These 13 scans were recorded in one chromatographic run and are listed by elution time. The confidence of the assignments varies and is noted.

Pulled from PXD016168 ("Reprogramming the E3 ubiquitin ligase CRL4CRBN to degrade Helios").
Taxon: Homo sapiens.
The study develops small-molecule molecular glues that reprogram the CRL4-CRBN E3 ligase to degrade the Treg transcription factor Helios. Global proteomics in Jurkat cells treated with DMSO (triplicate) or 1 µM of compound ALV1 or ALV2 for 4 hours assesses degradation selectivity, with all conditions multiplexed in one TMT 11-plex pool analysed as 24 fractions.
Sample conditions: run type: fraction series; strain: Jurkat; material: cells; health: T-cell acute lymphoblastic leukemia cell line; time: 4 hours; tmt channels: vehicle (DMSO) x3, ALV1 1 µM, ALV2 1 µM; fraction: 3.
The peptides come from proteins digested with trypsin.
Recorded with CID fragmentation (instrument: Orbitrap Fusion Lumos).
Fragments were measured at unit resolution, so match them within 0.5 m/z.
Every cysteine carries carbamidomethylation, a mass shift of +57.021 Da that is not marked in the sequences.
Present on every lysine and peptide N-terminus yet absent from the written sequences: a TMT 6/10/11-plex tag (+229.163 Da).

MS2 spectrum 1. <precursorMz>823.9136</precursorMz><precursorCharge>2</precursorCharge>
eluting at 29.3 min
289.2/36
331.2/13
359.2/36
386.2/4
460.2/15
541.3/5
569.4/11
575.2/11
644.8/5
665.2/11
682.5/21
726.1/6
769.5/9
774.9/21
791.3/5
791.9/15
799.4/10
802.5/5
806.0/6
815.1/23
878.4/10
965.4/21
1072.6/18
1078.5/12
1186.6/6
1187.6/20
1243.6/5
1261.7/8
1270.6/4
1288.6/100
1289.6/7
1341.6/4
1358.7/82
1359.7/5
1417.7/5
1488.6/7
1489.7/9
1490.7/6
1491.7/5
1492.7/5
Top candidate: EPLLSSSENGN(+0.98)GGR
Confidence in the match: 75%
Lower-ranked matches: EPLLSSSEN(+0.98)GNGGR (25%)
The fragments leave the site open.
Species: Homo sapiens
Peak labels under the best match:
289.2/36 <y3>
331.2/13 <a1>
359.2/36 <b1>
386.2/4 <y4-18>
460.2/15 <unknown>
541.3/5 <a3>
569.4/11 <b3>
575.2/11 <y6>
644.8/5 <y13(2+)>
665.2/11 <unknown>
682.5/21 <b4>
726.1/6 <unknown>
769.5/9 <b5>
774.9/21 <unknown>
791.3/5 <y8>
791.9/15 <unknown>
799.4/10 <unknown>
802.5/5 <unknown>
806.0/6 <unknown>
815.1/23 <precursor-18(2+)>
878.4/10 <y9>
965.4/21 <y10>
1072.6/18 <b8>
1078.5/12 <y11>
1186.6/6 <b9>
1187.6/20 <unknown>
1243.6/5 <b10>
1261.7/8 <unknown>
1270.6/4 <y13-18>
1288.6/100 <y13>
1289.6/7 <y13 13C>
1341.6/4 <b11-17>
1358.7/82 <b11>
1359.7/5 <b11 13C>
1417.7/5 <unknown>
1488.6/7 <unknown>
1489.7/9 <unknown>
1490.7/6 <unknown>
1491.7/5 <unknown>
1492.7/5 <unknown>

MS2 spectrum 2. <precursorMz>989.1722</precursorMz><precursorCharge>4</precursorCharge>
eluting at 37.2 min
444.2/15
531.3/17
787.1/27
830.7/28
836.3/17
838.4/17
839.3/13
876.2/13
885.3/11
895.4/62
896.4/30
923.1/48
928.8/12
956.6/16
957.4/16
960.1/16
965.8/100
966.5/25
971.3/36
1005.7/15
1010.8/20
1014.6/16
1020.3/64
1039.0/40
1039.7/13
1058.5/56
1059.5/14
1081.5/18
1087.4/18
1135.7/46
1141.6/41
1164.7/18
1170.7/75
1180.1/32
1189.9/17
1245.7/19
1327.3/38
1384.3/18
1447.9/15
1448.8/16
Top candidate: RHEGDMYN(+0.98)M(+15.99)QYSSQQQEMYNQYGGSYSGPDR as its M+1 isotope
Confidence in the match: 45%
Lower-ranked matches: RHEGDMYNM(+15.99)Q(+0.98)YSSQQQEMYNQYGGSYSGPDR as its M+1 isotope (10%); RHEGDM(+15.99)YNMQYSSQQQEMYNQYGGSYSGPDR as its M+2 isotope (10%); RHEGDMYNM(+15.99)QYSSQQQEMYNQYGGSYSGPDR as its M+2 isotope (10%); anything else (25%)
Peak labels under the best match:
444.2/15 <y4>
531.3/17 <y5>
787.1/27 <b17(3+)>
830.7/28 <unknown>
836.3/17 <b11(2+)>
838.4/17 <y8>
839.3/13 <unknown>
876.2/13 <unknown>
885.3/11 <b19(3+)>
895.4/62 <y9>
896.4/30 <y9 13C>
923.1/48 <b20(3+) or b13(2+)>
928.8/12 <unknown>
956.6/16 <unknown>
957.4/16 <unknown>
960.1/16 <unknown>
965.8/100 <b21(3+)>
966.5/25 <unknown>
971.3/36 <unknown>
1005.7/15 <unknown>
1010.8/20 <unknown>
1014.6/16 <unknown>
1020.3/64 <b22(3+)>
1039.0/40 <unknown>
1039.7/13 <unknown>
1058.5/56 <y10>
1059.5/14 <y10 13C>
1081.5/18 <unknown>
1087.4/18 <b25(3+)>
1135.7/46 <unknown>
1141.6/41 <y20(2+)>
1164.7/18 <unknown>
1170.7/75 <b27(3+)>
1180.1/32 <b17(2+)>
1189.9/17 <b28(3+) or y30(3+)>
1245.7/19 <b18(2+)>
1327.3/38 <b19(2+)>
1384.3/18 <b20(2+)>
1447.9/15 <unknown>
1448.8/16 <unknown>

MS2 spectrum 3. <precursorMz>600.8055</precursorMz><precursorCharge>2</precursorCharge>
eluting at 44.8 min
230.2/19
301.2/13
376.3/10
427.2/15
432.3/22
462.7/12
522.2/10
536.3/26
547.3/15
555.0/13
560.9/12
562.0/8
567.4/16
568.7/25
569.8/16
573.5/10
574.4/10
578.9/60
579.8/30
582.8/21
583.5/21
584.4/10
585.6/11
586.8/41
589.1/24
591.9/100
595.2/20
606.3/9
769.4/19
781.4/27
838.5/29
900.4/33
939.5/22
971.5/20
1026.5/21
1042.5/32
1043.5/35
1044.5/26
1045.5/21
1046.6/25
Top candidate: AMYWGTSR
Confidence in the match: 99%
Lower-ranked matches: n/a
Mods: only the fixed ones
Calculated monoisotopic mass: 1199.5960 Da
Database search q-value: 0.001
Peak labels:
230.2/19 <unknown>
301.2/13 <b1>
376.3/10 <unknown>
427.2/15 <unknown>
432.3/22 <b2>
462.7/12 <unknown>
522.2/10 <unknown>
536.3/26 <unknown>
547.3/15 <unknown>
555.0/13 <unknown>
560.9/12 <unknown>
562.0/8 <unknown>
567.4/16 <a3>
568.7/25 <unknown>
569.8/16 <unknown>
573.5/10 <unknown>
574.4/10 <unknown>
578.9/60 <unknown>
579.8/30 <unknown>
582.8/21 <unknown>
583.5/21 <unknown>
584.4/10 <unknown>
585.6/11 <unknown>
586.8/41 <unknown>
589.1/24 <unknown>
591.9/100 <precursor-18(2+)>
595.2/20 <b3>
606.3/9 <y5>
769.4/19 <y6>
781.4/27 <b4>
838.5/29 <b5>
900.4/33 <y7>
939.5/22 <b6>
971.5/20 <unknown>
1026.5/21 <b7>
1042.5/32 <unknown>
1043.5/35 <unknown>
1044.5/26 <unknown>
1045.5/21 <unknown>
1046.6/25 <unknown>

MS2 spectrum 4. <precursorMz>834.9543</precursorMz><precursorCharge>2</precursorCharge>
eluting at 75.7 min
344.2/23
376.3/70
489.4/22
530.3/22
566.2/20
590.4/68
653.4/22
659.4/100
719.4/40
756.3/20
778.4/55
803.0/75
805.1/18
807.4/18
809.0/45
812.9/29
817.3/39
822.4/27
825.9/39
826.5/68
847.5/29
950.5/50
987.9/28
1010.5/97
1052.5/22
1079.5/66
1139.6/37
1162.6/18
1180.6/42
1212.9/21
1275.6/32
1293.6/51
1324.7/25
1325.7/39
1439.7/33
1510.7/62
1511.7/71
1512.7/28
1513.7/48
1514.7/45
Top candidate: NWQ(+0.98)YQETIK
Confidence in the match: 99%
Lower-ranked matches: n/a
Mods: deamidation on Q3
Calculated monoisotopic mass: 1667.8925 Da
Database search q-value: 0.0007
Species: Homo sapiens
Peak labels:
344.2/23 <b1>
376.3/70 <y1>
489.4/22 <y2>
530.3/22 <b2>
566.2/20 <unknown>
590.4/68 <y3>
653.4/22 <unknown>
659.4/100 <b3>
719.4/40 <y4>
756.3/20 <unknown>
778.4/55 <unknown>
803.0/75 <unknown>
805.1/18 <unknown>
807.4/18 <unknown>
809.0/45 <unknown>
812.9/29 <unknown>
817.3/39 <unknown>
822.4/27 <b4>
825.9/39 <precursor-18(2+)>
826.5/68 <unknown>
847.5/29 <y5>
950.5/50 <b5>
987.9/28 <unknown>
1010.5/97 <y6>
1052.5/22 <unknown>
1079.5/66 <b6>
1139.6/37 <y7>
1162.6/18 <b7-18>
1180.6/42 <b7>
1212.9/21 <unknown>
1275.6/32 <b8-18>
1293.6/51 <b8>
1324.7/25 <unknown>
1325.7/39 <y8>
1439.7/33 <unknown>
1510.7/62 <unknown>
1511.7/71 <unknown>
1512.7/28 <unknown>
1513.7/48 <unknown>
1514.7/45 <unknown>

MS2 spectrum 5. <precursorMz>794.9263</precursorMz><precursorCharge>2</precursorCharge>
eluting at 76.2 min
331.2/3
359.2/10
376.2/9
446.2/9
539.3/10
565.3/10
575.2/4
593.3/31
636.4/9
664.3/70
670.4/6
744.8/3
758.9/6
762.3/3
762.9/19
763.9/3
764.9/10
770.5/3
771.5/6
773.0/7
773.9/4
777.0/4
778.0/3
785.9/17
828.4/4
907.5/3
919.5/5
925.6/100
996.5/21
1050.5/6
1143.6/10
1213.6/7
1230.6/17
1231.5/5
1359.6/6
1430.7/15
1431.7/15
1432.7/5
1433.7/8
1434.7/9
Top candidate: ESFAPGTMYK
Confidence in the match: 99%
Lower-ranked matches: n/a
Mods: only the fixed ones
Calculated monoisotopic mass: 1587.8373 Da
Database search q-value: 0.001
Species: Homo sapiens
Peak labels:
331.2/3 <a1>
359.2/10 <b1>
376.2/9 <y1>
446.2/9 <b2>
539.3/10 <y2>
565.3/10 <a3>
575.2/4 <b3-18>
593.3/31 <b3>
636.4/9 <a4>
664.3/70 <b4>
670.4/6 <y3>
744.8/3 <unknown>
758.9/6 <unknown>
762.3/3 <unknown>
762.9/19 <unknown>
763.9/3 <unknown>
764.9/10 <unknown>
770.5/3 <unknown>
771.5/6 <y4>
773.0/7 <unknown>
773.9/4 <unknown>
777.0/4 <unknown>
778.0/3 <unknown>
785.9/17 <precursor-18(2+)>
828.4/4 <y5>
907.5/3 <y6-18>
919.5/5 <b7>
925.6/100 <y6>
996.5/21 <y7>
1050.5/6 <b8>
1143.6/10 <y8>
1213.6/7 <unknown>
1230.6/17 <y9>
1231.5/5 <y9 13C>
1359.6/6 <unknown>
1430.7/15 <unknown>
1431.7/15 <unknown>
1432.7/5 <unknown>
1433.7/8 <unknown>
1434.7/9 <unknown>

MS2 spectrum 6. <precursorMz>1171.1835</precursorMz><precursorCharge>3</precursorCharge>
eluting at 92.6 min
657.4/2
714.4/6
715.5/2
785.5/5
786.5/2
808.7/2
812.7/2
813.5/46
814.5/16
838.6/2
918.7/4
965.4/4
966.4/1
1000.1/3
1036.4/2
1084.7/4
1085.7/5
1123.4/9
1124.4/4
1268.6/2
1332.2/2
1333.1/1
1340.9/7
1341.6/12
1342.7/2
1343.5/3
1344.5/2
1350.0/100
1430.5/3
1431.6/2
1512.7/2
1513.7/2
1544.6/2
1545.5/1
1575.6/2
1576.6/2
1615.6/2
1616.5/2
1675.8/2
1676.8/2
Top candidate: AGLGEGVPPGNYGNYGYANSGYSACEEENER as its M+1 isotope
Confidence in the match: 70%
Lower-ranked matches: AGLGEGVPPGNYGNYGYAN(+0.98)SGYSACEEENER (5%); AGLGEGVPPGNYGN(+0.98)YGYANSGYSACEEENER (5%); anything else (20%)
Peak labels under the best match:
657.4/2 <b5>
714.4/6 <b6>
715.5/2 <b6 13C>
785.5/5 <a7>
786.5/2 <unknown>
808.7/2 <unknown>
812.7/2 <unknown>
813.5/46 <b7>
814.5/16 <b7 13C>
838.6/2 <unknown>
918.7/4 <y16(2+)>
965.4/4 <y7>
966.4/1 <y7 13C>
1000.1/3 <y17(2+)>
1036.4/2 <y8>
1084.7/4 <b20(2+)>
1085.7/5 <y19(2+)>
1123.4/9 <y9>
1124.4/4 <y9 13C>
1268.6/2 <unknown>
1332.2/2 <unknown>
1333.1/1 <unknown>
1340.9/7 <unknown>
1341.6/12 <b12>
1342.7/2 <b12 13C>
1343.5/3 <y11>
1344.5/2 <y11 13C>
1350.0/100 <y24(2+)>
1430.5/3 <y12>
1431.6/2 <y12 13C>
1512.7/2 <unknown>
1513.7/2 <unknown>
1544.6/2 <y13>
1545.5/1 <y13 13C>
1575.6/2 <unknown>
1576.6/2 <unknown>
1615.6/2 <y14>
1616.5/2 <y14 13C>
1675.8/2 <b15>
1676.8/2 <b15 13C>

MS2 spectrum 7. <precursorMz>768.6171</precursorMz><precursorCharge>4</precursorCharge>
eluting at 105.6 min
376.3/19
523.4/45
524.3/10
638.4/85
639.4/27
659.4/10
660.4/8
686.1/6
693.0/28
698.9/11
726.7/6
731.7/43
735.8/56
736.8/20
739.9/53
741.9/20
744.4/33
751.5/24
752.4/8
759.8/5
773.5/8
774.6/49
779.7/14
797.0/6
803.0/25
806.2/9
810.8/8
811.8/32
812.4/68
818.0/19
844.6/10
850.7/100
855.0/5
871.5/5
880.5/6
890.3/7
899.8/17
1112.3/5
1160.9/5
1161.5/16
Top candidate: NTVDLVTTCHIHSSS(+79.97)DDEIDFK
Confidence in the match: 30%
Lower-ranked matches: NTVDLVTTCHIHSS(+79.97)SDDEIDFK (30%); NTVDLVTTCHIHS(+79.97)SSDDEIDFK (25%); NTVDLVT(+79.97)TCHIHSSSDDEIDFK (5%)
The fragments leave the site open.
Species: Homo sapiens
Peak labels under the best match:
376.3/19 <y1>
523.4/45 <y2>
524.3/10 <y2 13C>
638.4/85 <y3>
639.4/27 <y3 13C>
659.4/10 <b4>
660.4/8 <unknown>
686.1/6 <b10(2+)>
693.0/28 <b16(3+)>
698.9/11 <b17-98(3+)>
726.7/6 <unknown>
731.7/43 <b17(3+)>
735.8/56 <unknown>
736.8/20 <unknown>
739.9/53 <unknown>
741.9/20 <b18-98(3+) or b11(2+)>
744.4/33 <precursor-98(4+)>
751.5/24 <y4>
752.4/8 <y4 13C>
759.8/5 <unknown>
773.5/8 <unknown>
774.6/49 <b18(3+)>
779.7/14 <b19-98(3+)>
797.0/6 <unknown>
803.0/25 <unknown>
806.2/9 <unknown>
810.8/8 <unknown>
811.8/32 <unknown>
812.4/68 <b19(3+)>
818.0/19 <b20-98(3+)>
844.6/10 <unknown>
850.7/100 <b20(3+)>
855.0/5 <unknown>
871.5/5 <unknown>
880.5/6 <y5>
890.3/7 <unknown>
899.8/17 <b21(3+)>
1112.3/5 <b18-98(2+)>
1160.9/5 <unknown>
1161.5/16 <b18(2+)>

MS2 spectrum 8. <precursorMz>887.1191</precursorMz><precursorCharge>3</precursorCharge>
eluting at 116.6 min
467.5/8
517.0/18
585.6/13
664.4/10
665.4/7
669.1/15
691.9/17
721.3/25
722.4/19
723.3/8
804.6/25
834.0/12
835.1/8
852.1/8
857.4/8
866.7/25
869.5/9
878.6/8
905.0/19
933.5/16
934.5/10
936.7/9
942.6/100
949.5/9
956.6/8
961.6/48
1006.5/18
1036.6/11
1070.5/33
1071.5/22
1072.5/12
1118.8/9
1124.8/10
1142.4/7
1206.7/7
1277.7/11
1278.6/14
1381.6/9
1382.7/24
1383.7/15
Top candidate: IPNSYEVSSAPDVPSMGLVSSHR as its M+1 isotope
Confidence in the match: 80%
Lower-ranked matches: anything else (20%)
Peak labels:
467.5/8 <b6(2+)>
517.0/18 <b7(2+)>
585.6/13 <y11(2+) or y5>
664.4/10 <unknown>
665.4/7 <unknown>
669.1/15 <unknown>
691.9/17 <unknown>
721.3/25 <unknown>
722.4/19 <unknown>
723.3/8 <unknown>
804.6/25 <b5>
834.0/12 <unknown>
835.1/8 <unknown>
852.1/8 <unknown>
857.4/8 <unknown>
866.7/25 <unknown>
869.5/9 <y8-17>
878.6/8 <unknown>
905.0/19 <unknown>
933.5/16 <b6>
934.5/10 <b6 13C>
936.7/9 <unknown>
942.6/100 <unknown>
949.5/9 <unknown>
956.6/8 <y9-17>
961.6/48 <unknown>
1006.5/18 <unknown>
1036.6/11 <unknown>
1070.5/33 <y10>
1071.5/22 <y10 13C>
1072.5/12 <unknown>
1118.8/9 <unknown>
1124.8/10 <unknown>
1142.4/7 <unknown>
1206.7/7 <b9>
1277.7/11 <b10>
1278.6/14 <unknown>
1381.6/9 <y13>
1382.7/24 <unknown>
1383.7/15 <unknown>

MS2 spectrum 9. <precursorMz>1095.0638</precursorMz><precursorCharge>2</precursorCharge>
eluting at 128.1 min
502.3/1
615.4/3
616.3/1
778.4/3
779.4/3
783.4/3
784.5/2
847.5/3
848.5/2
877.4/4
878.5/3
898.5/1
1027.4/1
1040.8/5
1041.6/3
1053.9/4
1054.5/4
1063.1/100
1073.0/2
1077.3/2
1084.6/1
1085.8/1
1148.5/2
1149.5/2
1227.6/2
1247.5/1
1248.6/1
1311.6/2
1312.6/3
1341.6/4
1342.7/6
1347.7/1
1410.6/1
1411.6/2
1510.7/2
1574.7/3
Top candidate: GNTLYVYGEDM(+15.99)TPTLLR as its M+1 isotope
Confidence in the match: 90%
Lower-ranked matches: n/a
Mods: oxidation on M11
Calculated monoisotopic mass: 2187.1085 Da
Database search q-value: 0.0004
Species: Homo sapiens
Peak labels:
502.3/1 <unknown>
615.4/3 <b4>
616.3/1 <b4 13C>
778.4/3 <b5>
779.4/3 <unknown>
783.4/3 <unknown>
784.5/2 <unknown>
847.5/3 <y7>
848.5/2 <unknown>
877.4/4 <b6>
878.5/3 <unknown>
898.5/1 <unknown>
1027.4/1 <unknown>
1040.8/5 <unknown>
1041.6/3 <unknown>
1053.9/4 <unknown>
1054.5/4 <unknown>
1063.1/100 <unknown>
1073.0/2 <unknown>
1077.3/2 <unknown>
1084.6/1 <unknown>
1085.8/1 <unknown>
1148.5/2 <unknown>
1149.5/2 <unknown>
1227.6/2 <unknown>
1247.5/1 <unknown>
1248.6/1 <unknown>
1311.6/2 <unknown>
1312.6/3 <unknown>
1341.6/4 <b10>
1342.7/6 <unknown>
1347.7/1 <unknown>
1410.6/1 <unknown>
1411.6/2 <unknown>
1510.7/2 <unknown>
1574.7/3 <unknown>

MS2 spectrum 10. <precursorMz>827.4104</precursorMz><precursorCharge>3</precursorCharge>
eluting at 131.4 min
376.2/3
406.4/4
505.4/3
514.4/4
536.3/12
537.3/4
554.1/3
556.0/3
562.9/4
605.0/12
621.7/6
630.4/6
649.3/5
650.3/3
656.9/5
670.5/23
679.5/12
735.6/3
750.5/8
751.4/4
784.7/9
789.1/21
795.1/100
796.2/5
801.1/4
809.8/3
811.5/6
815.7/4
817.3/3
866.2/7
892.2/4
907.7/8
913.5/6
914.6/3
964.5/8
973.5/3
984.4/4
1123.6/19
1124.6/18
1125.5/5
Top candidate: RQPS(+79.97)MSETMPLYTLCK
Confidence in the match: 75%
Lower-ranked matches: RQPSMS(+79.97)ETMPLYTLCK (15%)
The fragments leave the site open.
Species: Homo sapiens
Peak labels under the best match:
376.2/3 <y1>
406.4/4 <b5-98(2+)>
505.4/3 <unknown>
514.4/4 <unknown>
536.3/12 <y2>
537.3/4 <y2 13C>
554.1/3 <unknown>
556.0/3 <unknown>
562.9/4 <unknown>
605.0/12 <b8-18(2+)>
621.7/6 <unknown>
630.4/6 <b9-98(2+)>
649.3/5 <y3>
650.3/3 <unknown>
656.9/5 <unknown>
670.5/23 <b9-18(2+)>
679.5/12 <b9(2+)>
735.6/3 <b11-98(2+)>
750.5/8 <y4>
751.4/4 <y4 13C>
784.7/9 <b11(2+)>
789.1/21 <unknown>
795.1/100 <precursor-98(3+)>
796.2/5 <unknown>
801.1/4 <unknown>
809.8/3 <unknown>
811.5/6 <b5-98>
815.7/4 <unknown>
817.3/3 <unknown>
866.2/7 <unknown>
892.2/4 <unknown>
907.7/8 <b13-18(2+)>
913.5/6 <y5>
914.6/3 <y5 13C>
964.5/8 <unknown>
973.5/3 <unknown>
984.4/4 <unknown>
1123.6/19 <y7>
1124.6/18 <unknown>
1125.5/5 <unknown>

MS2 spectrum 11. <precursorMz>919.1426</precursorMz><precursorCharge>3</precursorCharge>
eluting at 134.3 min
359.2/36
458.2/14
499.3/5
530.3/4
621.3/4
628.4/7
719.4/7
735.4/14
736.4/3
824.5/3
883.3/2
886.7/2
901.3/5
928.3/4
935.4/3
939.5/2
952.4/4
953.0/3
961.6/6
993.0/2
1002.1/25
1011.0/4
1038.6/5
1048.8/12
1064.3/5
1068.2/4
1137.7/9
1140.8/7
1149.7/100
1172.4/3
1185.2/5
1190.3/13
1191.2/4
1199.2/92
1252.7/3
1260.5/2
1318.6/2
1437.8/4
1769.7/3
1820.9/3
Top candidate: GLVEPVDVVDNAD(-18.01)GTQTVNYVPSR
Confidence in the match: 50%
Lower-ranked matches: GLVEPVDVVDNADGT(-18.01)QTVNYVPSR (30%); anything else (20%)
The fragments leave the site open.
Species: Homo sapiens
Peak labels under the best match:
359.2/36 <y3>
458.2/14 <y4>
499.3/5 <b3>
530.3/4 <unknown>
621.3/4 <y5>
628.4/7 <b4>
719.4/7 <b12(2+)>
735.4/14 <y6>
736.4/3 <y6 13C>
824.5/3 <b6>
883.3/2 <unknown>
886.7/2 <unknown>
901.3/5 <unknown>
928.3/4 <unknown>
935.4/3 <y8>
939.5/2 <b7>
952.4/4 <b17-18(2+)>
953.0/3 <unknown>
961.6/6 <b17(2+)>
993.0/2 <unknown>
1002.1/25 <b18-18(2+)>
1011.0/4 <b18(2+)>
1038.6/5 <b8>
1048.8/12 <unknown>
1064.3/5 <unknown>
1068.2/4 <b19(2+)>
1137.7/9 <b9>
1140.8/7 <b20-18(2+)>
1149.7/100 <b20(2+)>
1172.4/3 <unknown>
1185.2/5 <unknown>
1190.3/13 <b21-18(2+)>
1191.2/4 <unknown>
1199.2/92 <b21(2+)>
1252.7/3 <b10>
1260.5/2 <unknown>
1318.6/2 <y12>
1437.8/4 <b12>
1769.7/3 <unknown>
1820.9/3 <b16>

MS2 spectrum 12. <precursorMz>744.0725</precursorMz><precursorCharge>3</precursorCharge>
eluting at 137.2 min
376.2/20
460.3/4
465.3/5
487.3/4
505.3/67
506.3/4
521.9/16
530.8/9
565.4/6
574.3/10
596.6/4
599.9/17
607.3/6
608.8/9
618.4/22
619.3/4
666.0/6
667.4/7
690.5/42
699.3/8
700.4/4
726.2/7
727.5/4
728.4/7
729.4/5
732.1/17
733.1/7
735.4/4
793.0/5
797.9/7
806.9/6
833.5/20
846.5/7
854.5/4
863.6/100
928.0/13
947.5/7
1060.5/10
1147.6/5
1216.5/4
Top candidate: TEFPAATLSSYSQIEK
Confidence in the match: 99%
Lower-ranked matches: n/a
Mods: only the fixed ones
Calculated monoisotopic mass: 2229.1935 Da
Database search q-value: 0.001
Species: Homo sapiens
Peak labels:
376.2/20 <y1>
460.3/4 <b2>
465.3/5 <unknown>
487.3/4 <y2-18>
505.3/67 <y2>
506.3/4 <y2 13C>
521.9/16 <b8-18(2+)>
530.8/9 <b8(2+)>
565.4/6 <b9-18(2+)>
574.3/10 <b9(2+)>
596.6/4 <unknown>
599.9/17 <unknown>
607.3/6 <b3>
608.8/9 <b10-18(2+)>
618.4/22 <y3>
619.3/4 <y3 13C>
666.0/6 <unknown>
667.4/7 <unknown>
690.5/42 <b11-18(2+)>
699.3/8 <b11(2+)>
700.4/4 <unknown>
726.2/7 <unknown>
727.5/4 <unknown>
728.4/7 <unknown>
729.4/5 <unknown>
732.1/17 <unknown>
733.1/7 <unknown>
735.4/4 <unknown>
793.0/5 <unknown>
797.9/7 <b13-18(2+)>
806.9/6 <b13(2+)>
833.5/20 <y5>
846.5/7 <b6>
854.5/4 <b14-18(2+)>
863.6/100 <b14(2+)>
928.0/13 <b15(2+)>
947.5/7 <b7>
1060.5/10 <b8>
1147.6/5 <b9>
1216.5/4 <b10-18>

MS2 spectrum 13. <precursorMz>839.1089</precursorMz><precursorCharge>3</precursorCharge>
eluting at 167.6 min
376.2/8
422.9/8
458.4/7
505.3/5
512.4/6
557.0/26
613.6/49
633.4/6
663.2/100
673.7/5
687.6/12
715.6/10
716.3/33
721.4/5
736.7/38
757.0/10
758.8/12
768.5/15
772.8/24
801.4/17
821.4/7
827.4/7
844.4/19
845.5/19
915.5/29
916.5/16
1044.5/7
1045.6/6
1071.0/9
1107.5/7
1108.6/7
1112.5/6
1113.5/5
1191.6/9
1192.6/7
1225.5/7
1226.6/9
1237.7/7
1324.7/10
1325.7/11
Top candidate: AEDNADT(-18.01)LALVFEAPNQEK
Confidence in the match: 30%
Lower-ranked matches: AED(-18.01)NADTLALVFEAPNQEK (25%); AEDNAD(-18.01)TLALVFEAPNQEK (25%); AE(-18.01)DNADTLALVFEAPNQEK (5%); anything else (15%)
The fragments leave the site open.
Species: Homo sapiens
Peak labels under the best match:
376.2/8 <y1>
422.9/8 <y5(2+)>
458.4/7 <y6(2+)>
505.3/5 <y2>
512.4/6 <unknown>
557.0/26 <b9(2+)>
613.6/49 <b10(2+)>
633.4/6 <y3>
663.2/100 <b11(2+)>
673.7/5 <unknown>
687.6/12 <unknown>
715.6/10 <unknown>
716.3/33 <unknown>
721.4/5 <unknown>
736.7/38 <b12(2+)>
757.0/10 <unknown>
758.8/12 <unknown>
768.5/15 <unknown>
772.8/24 <unknown>
801.4/17 <unknown>
821.4/7 <unknown>
827.4/7 <unknown>
844.4/19 <y5>
845.5/19 <b6>
915.5/29 <y6>
916.5/16 <y6 13C>
1044.5/7 <y7>
1045.6/6 <y7 13C>
1071.0/9 <b18(2+)>
1107.5/7 <unknown>
1108.6/7 <unknown>
1112.5/6 <b9>
1113.5/5 <b9 13C>
1191.6/9 <y8>
1192.6/7 <y8 13C>
1225.5/7 <b10>
1226.6/9 <unknown>
1237.7/7 <unknown>
1324.7/10 <b11>
1325.7/11 <unknown>